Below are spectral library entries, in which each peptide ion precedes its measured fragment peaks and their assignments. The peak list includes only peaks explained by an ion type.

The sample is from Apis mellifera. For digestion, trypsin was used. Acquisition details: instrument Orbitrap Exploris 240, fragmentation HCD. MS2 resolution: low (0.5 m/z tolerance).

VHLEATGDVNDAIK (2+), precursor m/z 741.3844
(237.18 100.0)[b2] (350.26 37.2)[b3] (220.17 33.3)[b2-NH3]
(1245.75 21.3)[y12] (209.24 19.5)[a2] (147.16 18.7)[y1]
(1132.65 14.1)[y11] (1003.64 12.0)[y10] (1246.87 11.4)[y12 13C]
(129.21 10.9)[y1-H2O] (479.39 10.4)[b4] (560.31 9.9)[y5]
(331.28 9.6)[y3] (260.24 8.9)[y2] (659.42 8.7)[y6]
(446.29 8.7)[y4] (932.57 7.4)[y9] (831.43 7.2)[y8]
(550.37 6.2)[b5] (243.22 6.1)[y2-NH3] (823.45 5.7)[b8]
(451.29 5.3)[a4] (351.28 5.0)[b3 13C] (242.19 4.6)[y2-H2O]
(314.18 4.4)[y3-NH3] (428.29 4.1)[y4-H2O] (660.38 4.0)[y6 13C]
(1004.67 3.9)[y10 13C] (933.49 3.9)[y9 13C]
How sure: confident

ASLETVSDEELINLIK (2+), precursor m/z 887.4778
(254.21 100.0)[b3-H2O] (487.37 89.0)[y4] (1173.73 64.8)[y10]
(1174.77 50.3)[y10 13C] (600.39 41.6)[y5] (260.24 41.0)[y2]
(373.26 32.4)[y3] (484.26 30.5)[b5-H2O] (470.31 29.7)[y4-NH3]
(147.21 29.5)[y1] (583.42 25.8)[b6-H2O or y5-NH3] (488.38 25.1)[y4 13C]
(1373.94 22.0)[y12] (159.17 21.6)[b2] (1086.74 21.5)[y9]
(401.30 21.1)[b4] (1272.85 20.9)[y11] (272.13 20.5)[b3]
(914.59 20.3)[b9-H2O] (713.54 20.2)[y6] (971.67 17.1)[y8]
(687.34 16.8)[y12^2+] (355.21 16.5)[y3-H2O] (842.61 16.0)[y7]
(383.23 15.7)[b4-H2O] (242.20 14.3)[y2-H2O] (485.35 13.5)[b5-H2O 13C]
How sure: confident